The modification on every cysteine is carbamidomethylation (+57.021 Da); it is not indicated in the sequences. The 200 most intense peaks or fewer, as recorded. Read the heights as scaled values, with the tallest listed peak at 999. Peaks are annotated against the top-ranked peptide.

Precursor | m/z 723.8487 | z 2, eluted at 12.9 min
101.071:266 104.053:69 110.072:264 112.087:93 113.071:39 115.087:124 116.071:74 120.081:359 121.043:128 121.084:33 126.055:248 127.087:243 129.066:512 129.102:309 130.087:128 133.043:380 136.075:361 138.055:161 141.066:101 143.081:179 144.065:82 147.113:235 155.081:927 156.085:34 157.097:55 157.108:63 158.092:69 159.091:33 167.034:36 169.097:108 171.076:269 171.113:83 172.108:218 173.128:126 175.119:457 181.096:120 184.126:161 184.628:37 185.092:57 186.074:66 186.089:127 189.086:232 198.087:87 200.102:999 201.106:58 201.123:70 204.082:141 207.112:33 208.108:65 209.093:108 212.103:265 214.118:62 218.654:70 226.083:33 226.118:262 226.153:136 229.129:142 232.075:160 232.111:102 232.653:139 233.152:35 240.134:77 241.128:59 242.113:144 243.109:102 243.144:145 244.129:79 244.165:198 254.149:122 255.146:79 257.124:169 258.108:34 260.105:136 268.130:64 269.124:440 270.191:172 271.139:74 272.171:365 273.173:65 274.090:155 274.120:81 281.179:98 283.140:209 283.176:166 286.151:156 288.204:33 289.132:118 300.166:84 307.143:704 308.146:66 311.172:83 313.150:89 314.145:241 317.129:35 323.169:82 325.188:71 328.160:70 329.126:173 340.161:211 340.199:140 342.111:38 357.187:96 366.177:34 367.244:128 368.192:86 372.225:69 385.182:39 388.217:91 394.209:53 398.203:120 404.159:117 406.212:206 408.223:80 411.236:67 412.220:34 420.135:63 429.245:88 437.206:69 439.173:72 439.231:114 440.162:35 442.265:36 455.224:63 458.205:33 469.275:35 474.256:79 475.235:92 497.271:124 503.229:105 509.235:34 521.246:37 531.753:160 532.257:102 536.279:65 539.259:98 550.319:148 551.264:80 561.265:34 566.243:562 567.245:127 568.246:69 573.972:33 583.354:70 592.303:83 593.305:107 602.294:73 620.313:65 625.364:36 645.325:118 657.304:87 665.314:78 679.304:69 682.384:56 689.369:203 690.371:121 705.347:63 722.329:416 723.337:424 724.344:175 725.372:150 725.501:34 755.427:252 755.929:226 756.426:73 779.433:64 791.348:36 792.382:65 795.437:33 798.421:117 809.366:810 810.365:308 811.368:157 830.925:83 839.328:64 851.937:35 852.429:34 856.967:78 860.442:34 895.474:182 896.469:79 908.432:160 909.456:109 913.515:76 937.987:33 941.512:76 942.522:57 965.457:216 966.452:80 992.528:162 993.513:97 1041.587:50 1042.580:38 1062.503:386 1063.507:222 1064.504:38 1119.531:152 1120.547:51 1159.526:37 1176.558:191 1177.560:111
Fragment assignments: {"147.113": "y(1)", "307.143": "y(2)", "406.212": "y(3)", "566.243": "y(4)", "665.314": "y(5)", "809.366": "y(7)", "908.432": "y(8)", "965.457": "y(9)", "1062.503": "y(10)", "531.753": "y(10) 2+", "1119.531": "y(11)", "1176.558": "y(12)", "129.066": "b(2)", "200.102": "b(3)", "271.139": "b(4)", "328.160": "b(5)", "385.182": "b(6)", "539.259": "b(8)", "129.102": "y(1)-H2O", "130.087": "y(1)-NH3", "289.132": "y(2)-H2O", "791.348": "y(7)-H2O", "551.264": "y(11)-H2O 2+", "1159.526": "y(12)-NH3", "521.246": "b(8)-H2O", "620.313": "b(9)-H2O", "101.071": "a(2)", "172.108": "a(3)", "243.144": "a(4)", "300.166": "a(5)", "357.187": "a(6)", "186.089": "internal AGG", "212.103": "internal GGP", "214.118": "internal AAA", "226.118": "internal GVS-H2O", "244.129": "internal GVS", "254.149": "internal PGV", "257.124": "internal AAGG", "269.124": "internal GGPG", "283.140": "internal AGGP", "311.172": "internal GPGV", "317.129": "internal GVC", "398.203": "internal PGVSG", "404.159": "internal SGVC", "420.135": "internal CVC", "497.271": "internal PGVSGV", "133.043": "imm C(cam)", "201.106": "b(3) isotope", "308.146": "y(2) isotope", "532.257": "y(10) 2+ isotope", "567.245": "y(4) isotope", "568.246": "y(4) 2nd isotope", "810.365": "y(7) isotope", "811.368": "y(7) 2nd isotope", "966.452": "y(9) isotope", "1063.507": "y(10) isotope", "1064.504": "y(10) 2nd isotope", "1177.560": "y(12) isotope"}
Plausible peptides:
- GAAAGGPGVSGVCVCK [high]
Modifications: only the fixed ones | Molecular formula: C58H99N19O20S2 | Theoretical neutral mass: 1445.6755 Da | Precursor mass error: +5.1 ppm | Explained intensity: 41% | Backbone bonds with an ion: 13 of 15 | Source protein: Insulin-like growth factor-binding protein 7 (IGFBP7, Q16270) | Protein positions: 99-114 | Measured neutral mass: 1445.683 Da | Termini: one end was not made by the enzyme

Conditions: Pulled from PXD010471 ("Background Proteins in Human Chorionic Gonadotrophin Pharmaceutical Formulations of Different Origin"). The sample material stems from Homo sapiens. Digestion enzyme: trypsin. How were the spectra acquired? On Q Exactive, using HCD.